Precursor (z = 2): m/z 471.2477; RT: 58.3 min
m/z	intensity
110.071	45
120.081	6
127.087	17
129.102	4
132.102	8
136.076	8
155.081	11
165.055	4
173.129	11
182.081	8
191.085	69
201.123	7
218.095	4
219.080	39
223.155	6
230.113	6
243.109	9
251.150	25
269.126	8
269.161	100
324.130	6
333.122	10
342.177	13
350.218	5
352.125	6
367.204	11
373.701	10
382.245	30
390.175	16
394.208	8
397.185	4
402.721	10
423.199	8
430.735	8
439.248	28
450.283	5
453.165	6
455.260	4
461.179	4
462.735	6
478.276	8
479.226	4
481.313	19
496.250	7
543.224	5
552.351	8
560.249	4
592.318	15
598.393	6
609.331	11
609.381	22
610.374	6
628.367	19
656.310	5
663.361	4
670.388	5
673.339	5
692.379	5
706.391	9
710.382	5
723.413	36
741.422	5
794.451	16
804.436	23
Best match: M[Oxidation]ANGAVIHL (near certain, 99%)
PTMs: oxidation on M1; Molecular formula: C40H68N12O12S; Cleavages seen: 8 of 8; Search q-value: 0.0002; Protein: Splicing factor 3A subunit 1 (SF3A1, Q15459); Location: 775-783; Taxon: Homo sapiens; Measured neutral mass: 940.481 Da; Residues whose order the peaks leave open: none
Marked peaks:
110.071: H immonium
132.102: y1
155.081: b2-CH4SO
191.085: a2
219.080: b2
243.109: int. ANG
251.150: y2-H2O
269.126: b3-CH4SO
269.161: y2
333.122: b3
342.177: int. NGAV
350.218: int. VIH
382.245: y3
397.185: b8-NH3++
439.248: p-CH4SO++
461.179: b5
462.735: p-NH3++
481.313: y4
496.250: b6-CH4SO
543.224: b6-NH3
552.351: y5
560.249: b6
656.310: b7-NH3
673.339: b7
706.391: y7-NH3
723.413: y7
794.451: y8

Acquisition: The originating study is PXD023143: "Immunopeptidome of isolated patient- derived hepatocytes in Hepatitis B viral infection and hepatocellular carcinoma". Material from Homo sapiens was analysed. The sample: extract: HLA-I bound peptides (immunoprecipitation). The peptides were not produced by a protease digestion step. Mass spectrometer: Orbitrap Fusion Lumos. Fragmentation method: HCD.